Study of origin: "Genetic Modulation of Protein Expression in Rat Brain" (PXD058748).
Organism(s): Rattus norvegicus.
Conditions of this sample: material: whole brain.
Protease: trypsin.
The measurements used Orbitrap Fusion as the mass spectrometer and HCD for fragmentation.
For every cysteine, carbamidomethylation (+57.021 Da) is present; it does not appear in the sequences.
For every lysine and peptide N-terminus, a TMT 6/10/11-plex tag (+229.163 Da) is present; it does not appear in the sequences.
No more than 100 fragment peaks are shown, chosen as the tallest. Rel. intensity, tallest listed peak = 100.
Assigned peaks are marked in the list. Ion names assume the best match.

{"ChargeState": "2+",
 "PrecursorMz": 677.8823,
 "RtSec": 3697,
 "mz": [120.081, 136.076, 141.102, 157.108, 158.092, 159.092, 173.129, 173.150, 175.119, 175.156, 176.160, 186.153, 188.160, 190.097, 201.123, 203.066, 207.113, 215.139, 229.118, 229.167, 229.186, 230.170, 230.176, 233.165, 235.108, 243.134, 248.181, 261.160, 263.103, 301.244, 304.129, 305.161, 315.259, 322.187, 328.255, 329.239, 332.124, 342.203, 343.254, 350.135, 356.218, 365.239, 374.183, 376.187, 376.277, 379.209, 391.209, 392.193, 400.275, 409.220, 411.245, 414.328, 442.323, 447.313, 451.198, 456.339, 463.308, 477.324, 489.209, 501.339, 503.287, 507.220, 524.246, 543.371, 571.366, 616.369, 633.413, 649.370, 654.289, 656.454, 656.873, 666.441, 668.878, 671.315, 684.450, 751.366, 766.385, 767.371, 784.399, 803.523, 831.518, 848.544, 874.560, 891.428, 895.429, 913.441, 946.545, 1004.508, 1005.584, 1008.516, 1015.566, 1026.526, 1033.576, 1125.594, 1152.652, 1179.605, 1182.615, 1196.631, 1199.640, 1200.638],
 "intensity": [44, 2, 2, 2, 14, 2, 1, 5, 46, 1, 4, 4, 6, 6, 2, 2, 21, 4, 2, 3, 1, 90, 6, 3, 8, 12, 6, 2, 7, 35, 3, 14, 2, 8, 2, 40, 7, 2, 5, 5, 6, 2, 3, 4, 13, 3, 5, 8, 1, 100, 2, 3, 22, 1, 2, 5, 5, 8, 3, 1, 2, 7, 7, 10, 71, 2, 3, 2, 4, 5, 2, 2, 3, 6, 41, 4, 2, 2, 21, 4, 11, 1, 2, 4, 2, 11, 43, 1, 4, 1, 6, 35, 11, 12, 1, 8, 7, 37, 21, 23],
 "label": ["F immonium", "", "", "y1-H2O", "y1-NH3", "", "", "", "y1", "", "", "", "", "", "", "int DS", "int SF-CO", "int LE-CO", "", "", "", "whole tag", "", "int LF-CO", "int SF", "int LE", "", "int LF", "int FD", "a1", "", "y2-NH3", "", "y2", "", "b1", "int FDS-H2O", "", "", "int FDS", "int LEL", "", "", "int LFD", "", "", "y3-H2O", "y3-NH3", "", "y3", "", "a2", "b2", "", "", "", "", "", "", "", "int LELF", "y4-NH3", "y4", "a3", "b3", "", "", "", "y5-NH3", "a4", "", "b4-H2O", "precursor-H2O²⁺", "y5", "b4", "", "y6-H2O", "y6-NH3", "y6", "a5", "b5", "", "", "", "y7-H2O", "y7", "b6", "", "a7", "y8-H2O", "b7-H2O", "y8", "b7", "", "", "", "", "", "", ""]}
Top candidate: VLELFDSFR
Match probability: 0.99
Calculated mass: 1353.7495 Da; Error: +0.4 ppm; Bond coverage: 8 of 8; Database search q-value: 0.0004; Precursor neutral mass: 1353.750 Da; Residues the ladder does not order: none